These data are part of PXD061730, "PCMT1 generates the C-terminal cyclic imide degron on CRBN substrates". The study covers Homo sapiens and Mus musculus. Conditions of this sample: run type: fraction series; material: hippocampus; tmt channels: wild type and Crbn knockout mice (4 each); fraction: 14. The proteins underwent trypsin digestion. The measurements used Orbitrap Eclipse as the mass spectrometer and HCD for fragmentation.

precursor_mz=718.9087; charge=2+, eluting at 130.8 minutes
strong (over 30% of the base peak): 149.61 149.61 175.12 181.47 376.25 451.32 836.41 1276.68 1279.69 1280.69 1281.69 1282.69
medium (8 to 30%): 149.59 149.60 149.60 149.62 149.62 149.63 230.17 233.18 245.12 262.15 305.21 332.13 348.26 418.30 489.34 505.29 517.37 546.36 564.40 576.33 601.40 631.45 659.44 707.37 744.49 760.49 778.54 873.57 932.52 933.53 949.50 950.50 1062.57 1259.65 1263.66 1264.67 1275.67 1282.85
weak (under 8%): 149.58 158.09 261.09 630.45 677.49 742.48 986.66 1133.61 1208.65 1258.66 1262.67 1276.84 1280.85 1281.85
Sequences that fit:
1. (tmtpro)-AEAMEILLSR: 99%
Chemical formula: C56[13C]7H110N14[15N]2O19S | Calculated mass: 1435.8029 Da | Cleavages seen: 8 of 9 | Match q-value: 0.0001 | Stretches of unproven order: none
Assigned peaks: 175.12 y1 +R, 262.15 y2 +S, 601.40 y5 +ILL, 932.52 y8 +AME, 376.25 b1 +(tmtpro)-A, 505.29 b2 +E, 576.33 b3 +A, 707.37 b4 +M, 836.41 b5 +E, 949.50 b6 +I, 158.09 y1-NH3, 245.12 y2-NH3, 348.26 a1, 332.13 int(EAM), 305.21 tag ion
Probably mixed in: (tmtpro)-ALGITLIK(tmtpro)/2 at m/z 718.99, with 451.32 y1, 489.34 b2, 546.36 b3, 564.40 y2, 659.44 b4, 677.49 y3, 760.49 b5, 778.54 y4, 873.57 b6, 986.66 b7